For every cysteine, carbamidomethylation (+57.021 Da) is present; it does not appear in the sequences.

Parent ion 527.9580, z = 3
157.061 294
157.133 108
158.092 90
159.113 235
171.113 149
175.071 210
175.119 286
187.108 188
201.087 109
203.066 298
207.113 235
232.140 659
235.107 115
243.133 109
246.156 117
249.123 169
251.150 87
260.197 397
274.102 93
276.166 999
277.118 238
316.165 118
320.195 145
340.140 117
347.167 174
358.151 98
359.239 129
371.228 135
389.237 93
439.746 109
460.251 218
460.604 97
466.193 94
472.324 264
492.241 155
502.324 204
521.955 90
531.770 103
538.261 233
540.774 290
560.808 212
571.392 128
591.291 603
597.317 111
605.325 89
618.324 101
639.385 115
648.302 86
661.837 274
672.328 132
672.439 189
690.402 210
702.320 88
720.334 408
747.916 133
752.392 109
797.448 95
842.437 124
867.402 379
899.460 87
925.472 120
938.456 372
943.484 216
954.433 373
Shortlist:
- SDALRELGTHLELK (almost certain)
Cleavages seen: 10 of 13
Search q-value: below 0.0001
Organism: Ruegeria pomeroyi
Precursor neutral mass: 1580.852 Da
Order taken from the database: L4-E6, L13-K14
Interpreted peaks:
| m/z | ion |
|---|---|
| 260.197 | y2 |
| 203.066 | b2 |
| 540.774 | b10^2+ |
| 661.837 | b12^2+ |
| 943.484 | b9 |
| 175.071 | a2 |
| 690.402 | y12^2+ |
| 502.324 | y4 |
| 320.195 | y5^2+ |
| 371.228 | y3-H2O |
| 747.916 | y13^2+ |
| 672.328 | b6 |
| 842.437 | b8 |
| 925.472 | b9-H2O |
| 639.385 | y5 |
| 597.317 | b11^2+ |
| 531.770 | b10-H2O^2+ |
| 460.604 | y12^3+ |
| 797.448 | y7 |
| 389.237 | y3 |
| 274.102 | b3 |
| 521.955 | prec-H2O^3+ |
Probably mixed in: VSFEMLDGR (2+), giving y1 175.119, b2 187.108, y2 232.140, y3 347.167, y4 460.251, y5 591.291, y6 720.334, y7 867.402, y8 954.433

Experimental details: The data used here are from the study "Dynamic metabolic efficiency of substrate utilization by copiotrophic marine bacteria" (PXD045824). Organisms in this study: Alteromonas macleodii and Ruegeria pomeroyi DSS-3. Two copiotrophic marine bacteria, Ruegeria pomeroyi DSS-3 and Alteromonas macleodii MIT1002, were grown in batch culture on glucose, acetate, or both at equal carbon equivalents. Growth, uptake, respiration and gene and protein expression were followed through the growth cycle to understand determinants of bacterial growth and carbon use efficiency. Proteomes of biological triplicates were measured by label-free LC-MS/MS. Experimental condition: strain: DSS-3; material: cells; medium: acetate. Digestion was done with trypsin. Recorded on Orbitrap Fusion.